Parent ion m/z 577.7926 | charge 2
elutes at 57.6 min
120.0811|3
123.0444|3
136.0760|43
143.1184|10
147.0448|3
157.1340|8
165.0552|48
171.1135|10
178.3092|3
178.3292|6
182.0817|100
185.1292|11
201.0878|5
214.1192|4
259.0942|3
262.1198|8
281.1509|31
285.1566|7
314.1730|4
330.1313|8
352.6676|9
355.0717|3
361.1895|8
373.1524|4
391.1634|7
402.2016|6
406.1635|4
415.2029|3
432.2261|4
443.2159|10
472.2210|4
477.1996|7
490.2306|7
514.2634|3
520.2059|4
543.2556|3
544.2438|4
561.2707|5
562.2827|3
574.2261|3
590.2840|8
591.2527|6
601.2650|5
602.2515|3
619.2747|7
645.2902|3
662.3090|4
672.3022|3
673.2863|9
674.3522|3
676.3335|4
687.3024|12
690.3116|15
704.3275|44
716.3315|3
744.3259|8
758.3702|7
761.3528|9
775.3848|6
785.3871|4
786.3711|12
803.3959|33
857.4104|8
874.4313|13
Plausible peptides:
1) IAEEFNVAVY | almost certain
PTMs: none
Molecular formula: C54H79N11O17
Monoisotopic mass: 1153.5655 Da
Bond coverage: 8 of 9
Neutral mass: 1153.571 Da
Peak assignments:
182.0817 → y1 +Y
281.1509 → y2 +V
185.1292 → b2 +IA
314.1730 → b3 +E
443.2159 → b4 +E
590.2840 → b5 +F
704.3275 → b6 +N
803.3959 → b7 +V
874.4313 → b8 +A
687.3024 → b6-NH3
785.3871 → b7-H2O
786.3711 → b7-NH3
857.4104 → b8-NH3
157.1340 → a2
676.3335 → a6
143.1184 → int VA-CO
171.1135 → int VA
201.0878 → int AE
214.1192 → int NV
259.0942 → int EE
262.1198 → int FN
285.1566 → int NVA
330.1313 → int AEE
361.1895 → int FNV
373.1524 → int EFN-H2O
391.1634 → int EFN
406.1635 → int EEF
432.2261 → int FNVA
477.1996 → int AEEF
490.2306 → int EFNV
520.2059 → int EEFN
120.0811 → imm(F)
136.0760 → imm(Y)

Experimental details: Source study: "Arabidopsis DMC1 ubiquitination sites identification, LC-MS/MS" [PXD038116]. Conditions of this sample: organism: Arabidopsis thaliana; material: recombinant DMC1 protein purified from Escherichia coli; treatment: in vitro ubiquitination assay. The peptides come from proteins digested with trypsin. Spectra from Orbitrap Fusion Lumos.